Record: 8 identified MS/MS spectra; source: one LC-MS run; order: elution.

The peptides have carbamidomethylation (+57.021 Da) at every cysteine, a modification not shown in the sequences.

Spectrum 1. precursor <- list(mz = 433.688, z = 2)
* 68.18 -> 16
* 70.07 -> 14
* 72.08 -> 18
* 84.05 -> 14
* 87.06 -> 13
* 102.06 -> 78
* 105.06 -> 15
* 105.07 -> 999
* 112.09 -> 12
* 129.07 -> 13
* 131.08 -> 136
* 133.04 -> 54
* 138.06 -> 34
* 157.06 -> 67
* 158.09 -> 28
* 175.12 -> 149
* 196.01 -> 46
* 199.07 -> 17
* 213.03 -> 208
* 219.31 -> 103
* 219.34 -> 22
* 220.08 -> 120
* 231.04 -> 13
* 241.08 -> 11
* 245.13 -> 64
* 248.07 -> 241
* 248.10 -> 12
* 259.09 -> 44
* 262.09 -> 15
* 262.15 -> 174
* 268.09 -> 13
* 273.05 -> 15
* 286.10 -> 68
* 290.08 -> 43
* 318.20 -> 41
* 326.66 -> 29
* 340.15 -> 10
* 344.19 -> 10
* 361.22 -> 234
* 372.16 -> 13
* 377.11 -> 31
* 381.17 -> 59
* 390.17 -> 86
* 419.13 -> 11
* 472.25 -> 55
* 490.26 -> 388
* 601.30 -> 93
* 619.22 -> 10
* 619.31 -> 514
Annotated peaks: y1 (175.12), y2 (262.15), y3 (361.22), y4 (490.26), y5 (619.31), y6²⁺ (390.17), b2 (248.07), b3 (377.11), y1-NH3 (158.09), y2-NH3 (245.13), y3-NH3 (344.19), y4-H2O (472.25), y5-H2O (601.30), y6-H2O²⁺ (381.17), a2 (220.08), EE-H2O internal (241.08), EE internal (259.09), CE-CO internal (262.09), CE internal (290.08), CEE internal (419.13), Imm-V (72.08), Imm-E-H2O (84.05), Imm-E (102.06), Imm-R-NH3 (112.09), Imm-C(cam) (133.04)
Match: SCEEVSR (prob. 99%)
Modified residues: only the fixed ones
Elemental formula: C32H55N11O15S
Theoretical neutral mass: 865.3600 Da

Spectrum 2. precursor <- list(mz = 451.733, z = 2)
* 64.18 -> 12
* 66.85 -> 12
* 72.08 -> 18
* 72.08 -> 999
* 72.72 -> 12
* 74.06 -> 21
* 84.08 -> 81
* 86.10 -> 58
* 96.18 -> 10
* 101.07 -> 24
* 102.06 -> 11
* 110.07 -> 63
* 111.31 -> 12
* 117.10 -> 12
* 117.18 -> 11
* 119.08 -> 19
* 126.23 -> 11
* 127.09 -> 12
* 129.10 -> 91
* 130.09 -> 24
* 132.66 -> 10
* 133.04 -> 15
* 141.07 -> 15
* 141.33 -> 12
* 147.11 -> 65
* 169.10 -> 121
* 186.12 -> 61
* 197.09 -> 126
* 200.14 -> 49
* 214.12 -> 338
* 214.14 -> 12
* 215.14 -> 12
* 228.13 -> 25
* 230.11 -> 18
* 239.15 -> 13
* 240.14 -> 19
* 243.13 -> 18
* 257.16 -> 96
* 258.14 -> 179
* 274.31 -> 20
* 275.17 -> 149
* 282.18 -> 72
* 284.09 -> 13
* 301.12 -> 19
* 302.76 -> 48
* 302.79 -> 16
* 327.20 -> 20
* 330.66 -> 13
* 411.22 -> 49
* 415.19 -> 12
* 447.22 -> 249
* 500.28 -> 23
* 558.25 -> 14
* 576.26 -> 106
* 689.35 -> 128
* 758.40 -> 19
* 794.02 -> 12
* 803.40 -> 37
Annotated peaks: y1 (147.11), y2 (275.17), y4 (447.22), y5 (576.26), y6 (689.35), y7 (803.40), b2 (214.12), b3 (327.20), y1-H2O (129.10), y1-NH3 (130.09), y2-H2O (257.16), y2-NH3 (258.14), y5-H2O (558.25), b2-NH3 (197.09), a2 (186.12), NL-CO internal (200.14), LE-CO internal (215.14), NL internal (228.13), LE internal (243.13), GDQ internal (301.12), Imm-V (72.08), Imm-K-NH3 (84.08), Imm-L/I (86.10), Imm-Q (101.07), Imm-E (102.06)
Match: VNLEGDQK (prob. 99%)
Modified residues: none
Elemental formula: C37H63N11O15
Theoretical neutral mass: 901.4505 Da

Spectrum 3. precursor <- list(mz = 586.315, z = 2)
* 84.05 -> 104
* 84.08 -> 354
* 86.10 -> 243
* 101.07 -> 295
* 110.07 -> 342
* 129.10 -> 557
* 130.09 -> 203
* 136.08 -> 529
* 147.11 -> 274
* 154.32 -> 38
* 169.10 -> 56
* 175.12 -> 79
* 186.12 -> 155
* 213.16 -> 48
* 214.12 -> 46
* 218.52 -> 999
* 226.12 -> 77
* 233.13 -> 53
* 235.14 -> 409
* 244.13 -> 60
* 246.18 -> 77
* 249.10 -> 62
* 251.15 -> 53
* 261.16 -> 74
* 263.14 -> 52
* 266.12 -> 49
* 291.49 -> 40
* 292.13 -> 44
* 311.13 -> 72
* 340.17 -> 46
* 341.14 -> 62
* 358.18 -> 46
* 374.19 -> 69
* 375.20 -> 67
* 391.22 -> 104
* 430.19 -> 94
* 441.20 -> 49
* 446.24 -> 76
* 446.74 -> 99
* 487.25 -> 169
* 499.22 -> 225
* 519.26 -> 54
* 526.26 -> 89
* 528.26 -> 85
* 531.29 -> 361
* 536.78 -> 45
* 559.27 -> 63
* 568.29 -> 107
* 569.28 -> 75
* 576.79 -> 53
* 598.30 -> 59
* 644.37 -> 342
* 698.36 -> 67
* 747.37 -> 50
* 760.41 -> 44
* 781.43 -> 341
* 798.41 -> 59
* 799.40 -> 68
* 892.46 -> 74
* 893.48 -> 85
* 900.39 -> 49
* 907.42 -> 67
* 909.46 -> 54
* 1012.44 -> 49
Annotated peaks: y1 (147.11), y2 (261.16), y3 (375.20), y5 (531.29), y6 (644.37), y7 (781.43), y7²⁺ (391.22), y9²⁺ (536.78), b2 (263.14), b4 (528.26), b6 (698.36), y1-H2O (129.10), y1-NH3 (130.09), y2-NH3 (244.13), y3-NH3 (358.18), y8-NH3 (892.46), y8-NH3²⁺ (446.74), a2 (235.14), VN-CO internal (186.12), VN internal (214.12), HL internal (251.15), QH internal (266.12), Imm-Q-NH3 (84.05), Imm-K-NH3 (84.08), Imm-L/I (86.10), Imm-Q (101.07), Imm-H (110.07), Imm-Y (136.08)
Match: VYQHLGVNNK (prob. 99%)
Modified residues: none
Elemental formula: C52H82N16O15
Theoretical neutral mass: 1170.6146 Da

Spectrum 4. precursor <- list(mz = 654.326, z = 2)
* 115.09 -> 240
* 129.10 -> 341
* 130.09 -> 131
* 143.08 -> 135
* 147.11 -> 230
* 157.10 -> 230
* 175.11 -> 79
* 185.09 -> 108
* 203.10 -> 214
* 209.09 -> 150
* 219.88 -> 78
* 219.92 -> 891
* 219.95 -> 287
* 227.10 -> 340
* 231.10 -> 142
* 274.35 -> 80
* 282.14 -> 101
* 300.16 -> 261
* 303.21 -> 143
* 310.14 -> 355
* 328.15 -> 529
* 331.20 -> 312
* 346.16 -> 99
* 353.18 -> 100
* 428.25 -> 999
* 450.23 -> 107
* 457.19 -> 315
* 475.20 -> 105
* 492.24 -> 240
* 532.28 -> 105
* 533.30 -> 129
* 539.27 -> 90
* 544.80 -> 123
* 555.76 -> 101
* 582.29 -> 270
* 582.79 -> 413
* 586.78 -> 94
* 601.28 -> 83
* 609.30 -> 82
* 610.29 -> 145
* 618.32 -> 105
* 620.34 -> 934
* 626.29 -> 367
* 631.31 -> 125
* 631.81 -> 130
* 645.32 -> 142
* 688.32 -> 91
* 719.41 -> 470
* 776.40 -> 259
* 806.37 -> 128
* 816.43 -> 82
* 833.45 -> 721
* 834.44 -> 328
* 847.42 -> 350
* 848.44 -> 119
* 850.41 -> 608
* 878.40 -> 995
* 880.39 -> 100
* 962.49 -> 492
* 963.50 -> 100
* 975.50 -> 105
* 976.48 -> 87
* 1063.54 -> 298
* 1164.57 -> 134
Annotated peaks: y1 (147.11), y2 (303.21), y4 (533.30), y5 (620.34), y6 (719.41), y7 (833.45), y8 (962.49), y9 (1063.54), y9²⁺ (532.28), y10 (1164.57), y10²⁺ (582.79), b3 (346.16), b4 (475.20), b6 (688.32), y1-H2O (129.10), y1-NH3 (130.09), y7-NH3 (816.43), b2-H2O (227.10), b3-H2O (328.15), b4-H2O (457.19), p-H2O²⁺ (645.32)
Match: (ac)-TTTENVSTERK (prob. 99%)
Modified residues: acetylation on the N-terminus
Elemental formula: C52H90N16O23
Theoretical neutral mass: 1306.6365 Da

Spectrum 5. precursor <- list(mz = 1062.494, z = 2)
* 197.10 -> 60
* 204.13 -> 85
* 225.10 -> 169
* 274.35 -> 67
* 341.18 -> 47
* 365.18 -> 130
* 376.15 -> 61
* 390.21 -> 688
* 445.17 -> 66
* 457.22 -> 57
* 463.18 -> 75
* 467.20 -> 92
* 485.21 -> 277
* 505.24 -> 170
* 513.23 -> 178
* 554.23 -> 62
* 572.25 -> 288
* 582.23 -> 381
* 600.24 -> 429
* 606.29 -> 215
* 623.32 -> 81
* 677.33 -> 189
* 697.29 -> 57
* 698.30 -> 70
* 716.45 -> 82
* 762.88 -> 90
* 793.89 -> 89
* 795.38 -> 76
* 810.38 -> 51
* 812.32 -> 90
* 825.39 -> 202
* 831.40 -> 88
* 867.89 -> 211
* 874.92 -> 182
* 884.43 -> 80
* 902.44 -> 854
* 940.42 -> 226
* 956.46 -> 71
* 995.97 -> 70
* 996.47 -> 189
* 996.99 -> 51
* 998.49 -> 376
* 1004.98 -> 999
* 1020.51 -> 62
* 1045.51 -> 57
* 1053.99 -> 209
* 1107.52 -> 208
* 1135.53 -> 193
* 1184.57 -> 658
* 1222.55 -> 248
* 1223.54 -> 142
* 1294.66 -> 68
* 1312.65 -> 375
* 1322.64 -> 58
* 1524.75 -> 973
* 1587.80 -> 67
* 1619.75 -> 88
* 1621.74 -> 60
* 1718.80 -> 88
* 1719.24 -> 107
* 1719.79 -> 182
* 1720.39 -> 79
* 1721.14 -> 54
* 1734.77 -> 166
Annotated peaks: y2 (204.13), y3 (390.21), y4 (505.24), y5 (606.29), y6 (677.33), y8 (902.44), y11 (1184.57), y12 (1312.65), y14 (1524.75), y14²⁺ (762.88), y15²⁺ (831.40), y16²⁺ (874.92), y17²⁺ (956.46), y18²⁺ (1004.98), b3 (376.15), b4 (463.18), b5 (600.24), b6 (697.29), b7 (812.32), b8 (940.42), b11 (1222.55), b15 (1619.75), b15²⁺ (810.38), b16 (1734.77), b16²⁺ (867.89), y8-H2O (884.43), y12-H2O (1294.66), y18-H2O²⁺ (995.97), y18-NH3²⁺ (996.47), b4-H2O (445.17), b5-H2O (582.23), p-NH3²⁺ (1053.99), SH-CO internal (197.10), SH internal (225.10), PQATD internal (513.23), PDKPGQ internal (623.32)
Match: DPYSHPDKPGQPQATDWGK (prob. 99%)
Modified residues: none
Elemental formula: C94H134N26O31
Theoretical neutral mass: 2122.9708 Da

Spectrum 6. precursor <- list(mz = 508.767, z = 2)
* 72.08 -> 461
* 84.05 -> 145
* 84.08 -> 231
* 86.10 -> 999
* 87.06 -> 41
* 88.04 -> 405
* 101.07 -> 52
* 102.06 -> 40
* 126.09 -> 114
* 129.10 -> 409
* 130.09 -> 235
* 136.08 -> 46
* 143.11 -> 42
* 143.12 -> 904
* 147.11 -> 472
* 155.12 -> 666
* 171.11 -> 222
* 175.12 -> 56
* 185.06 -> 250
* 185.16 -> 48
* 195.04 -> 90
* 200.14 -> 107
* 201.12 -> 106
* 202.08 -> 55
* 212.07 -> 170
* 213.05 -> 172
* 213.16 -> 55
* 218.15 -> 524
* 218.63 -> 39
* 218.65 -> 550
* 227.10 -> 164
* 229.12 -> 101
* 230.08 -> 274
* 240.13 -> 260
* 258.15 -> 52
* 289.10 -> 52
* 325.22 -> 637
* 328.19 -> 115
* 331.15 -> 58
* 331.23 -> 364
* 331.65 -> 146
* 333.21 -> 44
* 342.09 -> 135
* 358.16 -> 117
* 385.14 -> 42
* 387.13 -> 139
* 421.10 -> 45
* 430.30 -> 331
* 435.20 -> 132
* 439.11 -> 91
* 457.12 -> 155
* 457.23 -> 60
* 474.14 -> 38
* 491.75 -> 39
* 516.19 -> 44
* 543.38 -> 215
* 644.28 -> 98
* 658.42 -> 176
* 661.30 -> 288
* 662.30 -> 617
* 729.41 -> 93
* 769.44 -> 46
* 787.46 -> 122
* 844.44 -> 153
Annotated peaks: y1 (147.11), y2 (218.15), y3 (331.23), y4 (430.30), y5 (543.38), y6 (658.42), y7 (787.46), b2 (230.08), b4 (474.14), y1-H2O (129.10), y1-NH3 (130.09), y2-H2O (200.14), y2-NH3 (201.12), b2-H2O (212.07), b2-NH3 (213.05), b3-NH3 (342.09), b4-NH3 (457.12), a1 (88.04), a2 (202.08), IV-CO internal (185.16), IV internal (213.16), DI internal (229.12), DIV internal (328.19), EDI internal (358.16), EDIV internal (457.23), Imm-V (72.08), Imm-E-H2O (84.05), Imm-K-NH3 (84.08), Imm-L/I (86.10), Imm-N (87.06), Imm-E (102.06)
Match: DNEDIVIAK (prob. 99%)
Modified residues: none
Elemental formula: C43H73N11O17
Theoretical neutral mass: 1015.5186 Da

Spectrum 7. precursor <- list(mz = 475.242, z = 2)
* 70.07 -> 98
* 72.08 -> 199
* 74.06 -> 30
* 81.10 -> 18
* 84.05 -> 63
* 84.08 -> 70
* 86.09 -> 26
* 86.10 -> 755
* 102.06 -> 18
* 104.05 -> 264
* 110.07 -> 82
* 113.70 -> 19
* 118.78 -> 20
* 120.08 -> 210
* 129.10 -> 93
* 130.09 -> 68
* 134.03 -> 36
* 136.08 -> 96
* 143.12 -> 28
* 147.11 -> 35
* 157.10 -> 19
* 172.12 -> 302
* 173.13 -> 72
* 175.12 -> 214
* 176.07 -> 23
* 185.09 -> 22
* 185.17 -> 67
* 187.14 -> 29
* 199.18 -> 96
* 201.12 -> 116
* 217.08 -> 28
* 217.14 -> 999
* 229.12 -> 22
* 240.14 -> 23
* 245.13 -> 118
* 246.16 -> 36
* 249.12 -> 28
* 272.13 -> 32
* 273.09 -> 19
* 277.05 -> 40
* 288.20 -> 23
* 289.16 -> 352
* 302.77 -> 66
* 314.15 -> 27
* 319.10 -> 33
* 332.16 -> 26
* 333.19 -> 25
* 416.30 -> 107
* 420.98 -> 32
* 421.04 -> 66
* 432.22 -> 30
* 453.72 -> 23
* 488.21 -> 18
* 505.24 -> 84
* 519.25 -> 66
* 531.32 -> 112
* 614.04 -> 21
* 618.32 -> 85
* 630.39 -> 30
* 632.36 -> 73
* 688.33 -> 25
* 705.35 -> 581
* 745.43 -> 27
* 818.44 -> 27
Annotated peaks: y1 (175.12), y2 (289.16), y4 (505.24), y5 (618.32), y6 (705.35), y7 (818.44), b2 (245.13), b3 (332.16), y2-NH3 (272.13), y4-NH3 (488.21), y6-NH3 (688.33), b3-H2O (314.15), a2 (217.14), IS-CO internal (173.13), IS internal (201.12), TD internal (217.08), Imm-T (74.06), Imm-L/I (86.10), Imm-M (104.05)
Match: MISLTDNR (prob. 99%)
Modified residues: none
Elemental formula: C38H68N12O14S
Theoretical neutral mass: 948.4699 Da

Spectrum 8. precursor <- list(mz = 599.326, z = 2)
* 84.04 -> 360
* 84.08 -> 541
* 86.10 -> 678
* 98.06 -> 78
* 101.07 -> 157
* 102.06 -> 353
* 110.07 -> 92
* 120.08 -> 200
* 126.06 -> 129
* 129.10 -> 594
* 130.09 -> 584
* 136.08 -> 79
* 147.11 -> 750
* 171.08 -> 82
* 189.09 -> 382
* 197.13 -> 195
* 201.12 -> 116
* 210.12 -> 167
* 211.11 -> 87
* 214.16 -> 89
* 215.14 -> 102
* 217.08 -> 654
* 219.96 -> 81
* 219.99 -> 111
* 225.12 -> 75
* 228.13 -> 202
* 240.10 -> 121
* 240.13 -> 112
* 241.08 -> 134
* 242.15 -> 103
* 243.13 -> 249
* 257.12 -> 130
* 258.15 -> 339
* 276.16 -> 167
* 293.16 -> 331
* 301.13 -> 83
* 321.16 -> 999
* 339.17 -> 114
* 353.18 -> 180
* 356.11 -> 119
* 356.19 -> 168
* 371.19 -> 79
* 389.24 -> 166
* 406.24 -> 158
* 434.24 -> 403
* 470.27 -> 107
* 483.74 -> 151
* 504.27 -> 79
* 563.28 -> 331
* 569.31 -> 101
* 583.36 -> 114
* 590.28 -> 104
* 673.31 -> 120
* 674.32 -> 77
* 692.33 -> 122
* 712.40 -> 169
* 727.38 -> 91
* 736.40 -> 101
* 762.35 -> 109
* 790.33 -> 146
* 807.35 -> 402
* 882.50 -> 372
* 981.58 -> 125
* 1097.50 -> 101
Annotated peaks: y1 (147.11), y4 (470.27), y5 (583.36), y6 (712.40), y8 (882.50), y9 (981.58), b2 (217.08), y1-H2O (129.10), y1-NH3 (130.09), a2 (189.09), Imm-E-H2O (84.04), Imm-K-NH3 (84.08), Imm-L/I (86.10), Imm-E (102.06), Imm-H (110.07)
Match: SEVGLELSHVK (prob. 99%)
Modified residues: none
Elemental formula: C52H88N14O18
Theoretical neutral mass: 1196.6401 Da

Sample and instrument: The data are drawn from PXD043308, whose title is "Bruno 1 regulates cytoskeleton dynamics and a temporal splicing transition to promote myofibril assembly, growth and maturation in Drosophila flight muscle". In terms of species, the sample is from Drosophila melanogaster. Conditions of this sample: material: flight muscle. The proteins underwent trypsin digestion. Run on Q Exactive HF, fragmented with HCD.